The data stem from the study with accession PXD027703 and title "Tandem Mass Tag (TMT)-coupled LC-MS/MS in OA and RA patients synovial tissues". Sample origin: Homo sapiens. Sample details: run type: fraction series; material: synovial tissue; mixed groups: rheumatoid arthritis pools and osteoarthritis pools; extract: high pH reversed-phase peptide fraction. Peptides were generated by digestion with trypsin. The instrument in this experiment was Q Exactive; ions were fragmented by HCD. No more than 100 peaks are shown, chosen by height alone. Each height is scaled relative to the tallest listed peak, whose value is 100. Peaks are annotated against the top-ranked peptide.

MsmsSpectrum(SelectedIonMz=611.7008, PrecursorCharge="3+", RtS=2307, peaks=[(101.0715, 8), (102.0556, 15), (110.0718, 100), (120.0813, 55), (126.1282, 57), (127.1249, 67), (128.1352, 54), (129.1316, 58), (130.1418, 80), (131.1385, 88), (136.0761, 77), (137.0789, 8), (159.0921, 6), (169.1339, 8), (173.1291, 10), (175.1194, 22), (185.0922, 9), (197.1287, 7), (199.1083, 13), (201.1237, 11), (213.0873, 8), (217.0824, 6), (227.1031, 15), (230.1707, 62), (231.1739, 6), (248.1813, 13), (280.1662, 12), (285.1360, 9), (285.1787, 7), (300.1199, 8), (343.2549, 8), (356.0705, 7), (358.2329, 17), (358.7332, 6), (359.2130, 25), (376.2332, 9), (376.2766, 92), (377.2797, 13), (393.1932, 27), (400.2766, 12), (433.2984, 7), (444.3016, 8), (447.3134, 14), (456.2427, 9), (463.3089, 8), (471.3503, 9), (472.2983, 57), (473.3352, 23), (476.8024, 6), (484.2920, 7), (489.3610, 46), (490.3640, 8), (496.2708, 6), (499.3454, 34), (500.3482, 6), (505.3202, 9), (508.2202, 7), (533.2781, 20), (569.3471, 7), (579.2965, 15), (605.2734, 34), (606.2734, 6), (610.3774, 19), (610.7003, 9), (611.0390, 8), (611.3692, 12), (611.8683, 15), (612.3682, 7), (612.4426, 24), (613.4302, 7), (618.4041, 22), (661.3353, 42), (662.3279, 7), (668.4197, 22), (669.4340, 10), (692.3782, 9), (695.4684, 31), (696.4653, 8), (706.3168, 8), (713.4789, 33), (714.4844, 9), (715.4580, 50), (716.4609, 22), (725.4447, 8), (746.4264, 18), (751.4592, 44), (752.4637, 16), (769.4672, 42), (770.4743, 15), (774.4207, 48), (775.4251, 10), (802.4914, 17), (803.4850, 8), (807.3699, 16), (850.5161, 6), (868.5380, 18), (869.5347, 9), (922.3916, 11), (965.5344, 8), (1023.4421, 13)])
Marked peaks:
* 376.2766 = y1
* 489.3610 = y2
* 618.4041 = y3
* 715.4580 = y4
* 358.2329 = y4^2+
* 802.4914 = y5
* 359.2130 = b1
* 472.2983 = b2
* 569.3471 = b3
* 668.4197 = b4
* 769.4672 = b5
* 868.5380 = b6
* 471.3503 = y2-H2O
* 751.4592 = b5-H2O
* 444.3016 = a2
* 102.0556 = imm E
* 136.0761 = imm Y
* 230.1707 = tag ion
* 126.1282 = tag reporter
* 127.1249 = tag reporter
* 128.1352 = tag reporter
* 129.1316 = tag reporter
* 130.1418 = tag reporter
* 131.1385 = tag reporter
* 137.0789 = imm Y isotope
* 231.1739 = tag ion isotope
* 358.7332 = y4^2+ isotope
* 377.2797 = y1 isotope
* 490.3640 = y2 isotope
* 716.4609 = y4 isotope
* 752.4637 = b5-H2O isotope
* 770.4743 = b5 isotope
* 869.5347 = b6 isotope
Peptide call: [TMT6plex]-EIPVTVYSPEIK[TMT6plex] [99%]
Modified residues: a TMT 6/10/11-plex tag on the N-terminus and a TMT 6/10/11-plex tag on K12
Formula: C80[13C]8H143N15[15N]2O24
Error: +5.7 ppm
Intensity explained: 53%
Bonds covered: 11 of 11
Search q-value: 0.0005
Organism: Homo sapiens
Probably co-isolated: [TMT6plex]-LGVLTVTDTTPDSMR (3+), giving y1 175.1194, y3 393.1932, b2 400.2766, b3 499.3454, y4 508.2202, y5 605.2734, y6 706.3168, b5 713.4789, y7 807.3699, y8 922.3916, y9 1023.4421